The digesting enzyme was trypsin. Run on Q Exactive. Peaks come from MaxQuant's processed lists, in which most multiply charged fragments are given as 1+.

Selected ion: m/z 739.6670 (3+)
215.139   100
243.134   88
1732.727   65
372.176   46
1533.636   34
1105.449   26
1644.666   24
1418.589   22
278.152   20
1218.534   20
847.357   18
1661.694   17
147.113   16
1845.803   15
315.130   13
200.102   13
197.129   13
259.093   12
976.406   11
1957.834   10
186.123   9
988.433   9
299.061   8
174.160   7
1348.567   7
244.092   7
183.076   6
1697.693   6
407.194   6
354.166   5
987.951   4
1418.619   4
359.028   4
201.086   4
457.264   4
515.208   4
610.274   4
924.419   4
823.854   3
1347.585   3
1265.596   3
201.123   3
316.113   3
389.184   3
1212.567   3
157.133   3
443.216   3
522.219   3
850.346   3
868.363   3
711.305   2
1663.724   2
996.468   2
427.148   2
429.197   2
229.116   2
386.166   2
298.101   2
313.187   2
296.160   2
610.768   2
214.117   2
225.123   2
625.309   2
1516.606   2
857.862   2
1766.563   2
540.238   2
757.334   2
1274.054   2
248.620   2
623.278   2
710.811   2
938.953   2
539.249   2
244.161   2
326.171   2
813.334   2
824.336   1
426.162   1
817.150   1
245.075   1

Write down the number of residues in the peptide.
Residues: 19.

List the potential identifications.
LEEIAQDAELEEHSTDEMK
Estimated confidence: 99%

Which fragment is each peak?
147.113 y1, 183.076 internal AE-H2O, 200.102 internal AQ, 201.086 internal AE, 215.139 a2, 225.123 b2-H2O, 243.134 b2, 244.092 internal QD, 245.075 internal DE, 259.093 internal EE, 278.152 y2, 298.101 internal DAE-H2O, 313.187 internal IAQ, 315.130 internal AQD, 316.113 internal DAE, 354.166 b3-H2O, 372.176 b3, 386.166 internal AQDA, 389.184 y3-H2O, 407.194 y3, 429.197 internal DAEL, 443.216 internal EEIA, 522.219 y4, 623.278 y5, 847.357 y7, 857.862 y15-H2O^2, 976.406 y8, 987.951 y17^2, 1105.449 y9, 1218.534 y10, 1347.585 y11, 1418.619 y12, 1516.606 y13-NH3, 1533.636 y13, 1644.666 y14-NH3, 1661.694 y14, 1732.727 y15, 1845.803 y16, 1957.834 y17-NH3